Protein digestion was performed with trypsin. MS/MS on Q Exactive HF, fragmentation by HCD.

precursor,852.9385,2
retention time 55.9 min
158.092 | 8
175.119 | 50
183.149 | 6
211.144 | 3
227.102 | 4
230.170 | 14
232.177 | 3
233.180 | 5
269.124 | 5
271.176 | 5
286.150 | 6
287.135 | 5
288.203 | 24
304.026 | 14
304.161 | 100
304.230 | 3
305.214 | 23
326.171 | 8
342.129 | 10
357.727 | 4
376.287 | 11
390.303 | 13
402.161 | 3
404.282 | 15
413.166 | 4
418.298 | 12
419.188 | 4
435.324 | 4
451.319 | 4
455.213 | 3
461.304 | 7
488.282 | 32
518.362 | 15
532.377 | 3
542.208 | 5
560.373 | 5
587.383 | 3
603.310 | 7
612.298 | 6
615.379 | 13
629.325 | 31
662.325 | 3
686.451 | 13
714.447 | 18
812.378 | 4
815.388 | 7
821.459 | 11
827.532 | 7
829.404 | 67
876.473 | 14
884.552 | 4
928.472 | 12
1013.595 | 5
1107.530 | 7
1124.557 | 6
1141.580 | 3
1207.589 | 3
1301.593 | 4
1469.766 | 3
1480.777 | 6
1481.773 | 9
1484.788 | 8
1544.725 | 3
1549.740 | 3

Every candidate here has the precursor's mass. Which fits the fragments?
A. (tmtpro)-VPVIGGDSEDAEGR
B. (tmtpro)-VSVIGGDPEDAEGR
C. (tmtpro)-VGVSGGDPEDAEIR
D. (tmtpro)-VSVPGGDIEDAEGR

C, which is (tmtpro)-VGVSGGDPEDAEIR. Matched b and y ions stand at 4 for A, 3 for B, 10 for C and 3 for D.

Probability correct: 99%
Ion assignments:
y1-NH3 158.09
y1 175.12
y2-NH3 271.18
y2 288.20
whole tag 305.21
int. DPE 342.13
a1 376.29
b1 404.28
int. PEDA 413.17
b2 461.30
y4 488.28
a3 532.38
int. PEDAE 542.21
b3 560.37
y5 603.31
y7-NH3 812.38
y7 829.40
b7 876.47
y13 1301.59